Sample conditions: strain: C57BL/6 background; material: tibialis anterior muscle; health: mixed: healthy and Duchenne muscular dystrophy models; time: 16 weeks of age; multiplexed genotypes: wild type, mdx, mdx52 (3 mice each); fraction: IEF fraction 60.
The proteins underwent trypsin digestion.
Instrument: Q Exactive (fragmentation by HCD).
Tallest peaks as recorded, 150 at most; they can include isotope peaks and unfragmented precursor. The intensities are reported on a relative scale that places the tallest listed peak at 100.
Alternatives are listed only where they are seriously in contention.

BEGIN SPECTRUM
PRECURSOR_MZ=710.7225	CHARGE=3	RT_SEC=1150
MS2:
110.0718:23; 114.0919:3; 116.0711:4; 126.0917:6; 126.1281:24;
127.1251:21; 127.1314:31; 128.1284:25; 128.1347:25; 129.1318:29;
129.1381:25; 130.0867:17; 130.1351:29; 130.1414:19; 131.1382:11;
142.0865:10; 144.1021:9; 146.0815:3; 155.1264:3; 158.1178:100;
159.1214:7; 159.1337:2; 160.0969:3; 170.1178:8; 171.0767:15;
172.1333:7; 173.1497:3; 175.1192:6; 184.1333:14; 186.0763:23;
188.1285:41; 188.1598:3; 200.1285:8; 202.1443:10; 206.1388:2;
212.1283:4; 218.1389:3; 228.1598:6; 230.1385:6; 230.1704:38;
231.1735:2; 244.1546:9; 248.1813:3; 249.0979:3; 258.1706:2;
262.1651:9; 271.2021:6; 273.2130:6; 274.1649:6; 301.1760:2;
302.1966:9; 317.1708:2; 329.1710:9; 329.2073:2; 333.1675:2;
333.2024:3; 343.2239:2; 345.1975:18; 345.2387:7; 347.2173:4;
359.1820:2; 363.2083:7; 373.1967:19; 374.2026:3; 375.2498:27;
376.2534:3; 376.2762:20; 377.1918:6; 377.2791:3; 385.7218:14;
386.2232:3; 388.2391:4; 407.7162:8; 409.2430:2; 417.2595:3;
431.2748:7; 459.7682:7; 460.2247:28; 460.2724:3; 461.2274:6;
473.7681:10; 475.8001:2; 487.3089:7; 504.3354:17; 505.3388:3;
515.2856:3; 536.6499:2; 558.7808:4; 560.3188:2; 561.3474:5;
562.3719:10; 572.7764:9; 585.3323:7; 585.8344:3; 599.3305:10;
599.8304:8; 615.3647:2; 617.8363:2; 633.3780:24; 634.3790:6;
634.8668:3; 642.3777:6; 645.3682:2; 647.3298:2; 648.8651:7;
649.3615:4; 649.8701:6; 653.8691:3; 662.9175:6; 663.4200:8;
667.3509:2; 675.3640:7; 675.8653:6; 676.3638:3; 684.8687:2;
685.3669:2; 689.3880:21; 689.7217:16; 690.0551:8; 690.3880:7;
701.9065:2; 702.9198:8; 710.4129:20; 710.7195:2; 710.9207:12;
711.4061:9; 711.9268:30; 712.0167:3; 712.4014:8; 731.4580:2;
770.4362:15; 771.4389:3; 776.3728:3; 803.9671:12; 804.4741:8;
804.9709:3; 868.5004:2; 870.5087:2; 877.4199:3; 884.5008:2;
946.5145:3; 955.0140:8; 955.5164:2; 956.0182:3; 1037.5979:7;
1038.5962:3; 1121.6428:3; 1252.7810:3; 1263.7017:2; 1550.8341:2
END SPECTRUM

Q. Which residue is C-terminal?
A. Lysine (K)

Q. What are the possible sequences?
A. (tmt)-DDK(tmt)EM(ox)PAVHEQK(tmt) - very strong, 99%

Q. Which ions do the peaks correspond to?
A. imm(H) = 110.0718 | tag reporter = 126.1281 | tag reporter = 127.1251 | tag reporter = 127.1314 | tag reporter = 128.1284 | tag reporter = 128.1347 | tag reporter = 129.1318 | tag reporter = 129.1381 | tag reporter = 130.1351 | tag reporter = 130.1414 | tag reporter = 131.1382 | cleaved tag = 230.1704 | cleaved tag M+1 = 231.1735 | y2-NH3²⁺ = 244.1546 | b1 = 345.1975 | y1 = 376.2762 | y1 M+1 = 377.2791 | y4²⁺ = 385.7218 | y4²⁺ M+1 = 386.2232 | b3²⁺ = 409.2430 | b2 = 460.2247 | b2 M+1 = 461.2274 | b4²⁺ = 473.7681 | y2-NH3 = 487.3089 | y2 = 504.3354 | y2 M+1 = 505.3388 | y3-H2O = 615.3647 | y3 = 633.3780 | y3 M+1 = 634.3790 | precursor-CH4SO³⁺ = 689.3880 | precursor-CH4SO³⁺ M+1 = 689.7217 | precursor-CH4SO³⁺ M+2 = 690.0551 | precursor-CH4SO³⁺ M+3 = 690.3880 | precursor³⁺ = 710.7195 | y4 = 770.4362 | y4 M+1 = 771.4389 | y7 = 1037.5979 | y7 M+1 = 1038.5962

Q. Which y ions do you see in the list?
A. y1, y2, y3, y4 and y7.